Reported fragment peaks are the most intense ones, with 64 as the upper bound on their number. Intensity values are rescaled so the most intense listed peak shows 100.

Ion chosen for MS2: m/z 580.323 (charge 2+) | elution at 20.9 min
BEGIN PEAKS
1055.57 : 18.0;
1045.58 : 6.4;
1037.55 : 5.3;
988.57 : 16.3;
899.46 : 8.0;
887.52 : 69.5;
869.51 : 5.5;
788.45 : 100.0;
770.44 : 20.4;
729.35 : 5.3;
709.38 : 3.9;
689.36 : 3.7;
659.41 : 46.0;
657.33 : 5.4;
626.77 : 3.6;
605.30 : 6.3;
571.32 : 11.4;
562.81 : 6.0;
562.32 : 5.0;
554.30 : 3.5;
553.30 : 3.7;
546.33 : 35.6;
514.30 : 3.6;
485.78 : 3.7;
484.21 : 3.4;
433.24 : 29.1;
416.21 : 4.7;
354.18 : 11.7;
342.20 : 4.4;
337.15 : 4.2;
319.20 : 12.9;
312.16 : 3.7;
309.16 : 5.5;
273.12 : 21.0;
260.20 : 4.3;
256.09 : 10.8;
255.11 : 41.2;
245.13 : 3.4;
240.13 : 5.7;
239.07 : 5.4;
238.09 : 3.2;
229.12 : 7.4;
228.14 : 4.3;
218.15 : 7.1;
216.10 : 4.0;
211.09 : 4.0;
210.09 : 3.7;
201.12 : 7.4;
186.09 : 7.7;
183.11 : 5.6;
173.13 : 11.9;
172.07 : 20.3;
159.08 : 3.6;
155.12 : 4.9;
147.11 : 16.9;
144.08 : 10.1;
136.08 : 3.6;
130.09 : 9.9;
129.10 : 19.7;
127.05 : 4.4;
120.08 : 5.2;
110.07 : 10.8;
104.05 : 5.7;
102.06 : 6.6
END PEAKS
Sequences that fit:
1. NGTVELLNTAK, probability 50%
2. NGTVEILNTAK, probability 50%
Measured neutral mass: 1158.631 Da
Marked peaks, assuming the first:
- 102.06: imm. E
- 129.10: y(1)-H2O
- 130.09: y(1)-NH3
- 144.08: a(2)
- 147.11: y(1)
- 159.08: int GT
- 172.07: b(2)
- 201.12: y(2)-NH3
- 216.10: int NT
- 218.15: y(2)
- 228.14: int LN
- 229.12: int VE
- 255.11: b(3)-H2O
- 256.09: b(3)-NH3
- 273.12: b(3)
- 319.20: y(3)
- 342.20: int VEL
- 354.18: b(4)-H2O
- 416.21: y(4)-NH3
- 433.24: y(4)
- 485.78: y(9)-H2O²⁺
- 514.30: y(10)-H2O²⁺
- 546.33: y(5)
- 571.32: precursor-H2O²⁺
- 659.41: y(6)
- 770.44: y(7)-H2O
- 788.45: y(7)
- 869.51: y(8)-H2O
- 887.52: y(8)
- 988.57: y(9)
- 1045.58: y(10)

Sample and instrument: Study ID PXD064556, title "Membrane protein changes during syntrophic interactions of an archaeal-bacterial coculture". Species in the dataset: Nitratidesulfovibrio vulgaris str. Hildenborough and Methanococcus maripaludis S2. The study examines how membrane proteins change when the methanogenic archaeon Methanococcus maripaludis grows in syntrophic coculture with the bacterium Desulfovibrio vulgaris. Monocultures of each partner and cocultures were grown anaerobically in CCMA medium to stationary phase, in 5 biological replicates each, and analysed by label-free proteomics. Sample conditions: treatment: monoculture; material: whole cells; medium: CCMA medium, anaerobic, 37 °C; time: stationary phase. The sample was digested using trypsin. The fragmentation method was HCD, and the measurements were made on Orbitrap Exploris 480.